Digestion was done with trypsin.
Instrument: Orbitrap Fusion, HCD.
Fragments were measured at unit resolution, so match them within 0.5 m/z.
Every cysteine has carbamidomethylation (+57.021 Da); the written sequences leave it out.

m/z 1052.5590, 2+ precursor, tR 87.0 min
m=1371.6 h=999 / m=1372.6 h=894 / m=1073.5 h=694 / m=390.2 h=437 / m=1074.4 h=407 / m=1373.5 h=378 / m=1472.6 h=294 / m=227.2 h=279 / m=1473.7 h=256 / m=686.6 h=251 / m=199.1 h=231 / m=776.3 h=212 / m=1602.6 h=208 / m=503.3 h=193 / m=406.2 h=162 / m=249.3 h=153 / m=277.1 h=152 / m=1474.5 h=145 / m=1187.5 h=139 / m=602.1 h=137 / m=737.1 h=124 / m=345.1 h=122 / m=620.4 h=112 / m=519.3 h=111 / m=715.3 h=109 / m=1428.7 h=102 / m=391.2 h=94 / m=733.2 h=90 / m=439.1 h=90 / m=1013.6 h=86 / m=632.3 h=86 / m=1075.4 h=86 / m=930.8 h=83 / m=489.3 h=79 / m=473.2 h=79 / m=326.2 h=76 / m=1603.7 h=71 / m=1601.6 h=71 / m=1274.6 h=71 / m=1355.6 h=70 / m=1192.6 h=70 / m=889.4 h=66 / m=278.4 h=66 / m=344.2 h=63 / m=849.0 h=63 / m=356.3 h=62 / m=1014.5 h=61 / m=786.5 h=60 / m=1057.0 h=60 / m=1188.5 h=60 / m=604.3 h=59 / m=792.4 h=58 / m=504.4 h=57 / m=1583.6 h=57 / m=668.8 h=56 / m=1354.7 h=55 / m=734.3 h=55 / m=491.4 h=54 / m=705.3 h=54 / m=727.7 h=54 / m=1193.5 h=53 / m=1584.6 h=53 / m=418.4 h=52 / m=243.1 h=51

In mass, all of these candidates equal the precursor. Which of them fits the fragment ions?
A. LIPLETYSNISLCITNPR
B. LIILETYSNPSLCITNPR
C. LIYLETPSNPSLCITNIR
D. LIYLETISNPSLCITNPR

LIYLETPSNPSLCITNIR, listed as C.

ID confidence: almost certain
Interpreted peaks:
* 776.3 = y6
* 889.4 = y7
* 1073.5 = y9
* 1187.5 = y10
* 1274.6 = y11
* 1371.6 = y12
* 686.6 = y12++
* 1472.6 = y13
* 737.1 = y13++
* 227.2 = b2
* 390.2 = b3
* 632.3 = b5
* 733.2 = b6
* 1354.7 = y12-NH3
* 792.4 = y14-H2O++
* 849.0 = y15-H2O++
* 715.3 = b6-H2O
* 1013.6 = b9-H2O
* 199.1 = a2
* 604.3 = a5
* 705.3 = a6
* 503.3 = y4 or b4
* 391.2 = b3 isotope
* 734.3 = b6 isotope
* 1074.4 = y9 isotope
* 1188.5 = y10 isotope
* 1372.6 = y12 isotope
* 1473.7 = y13 isotope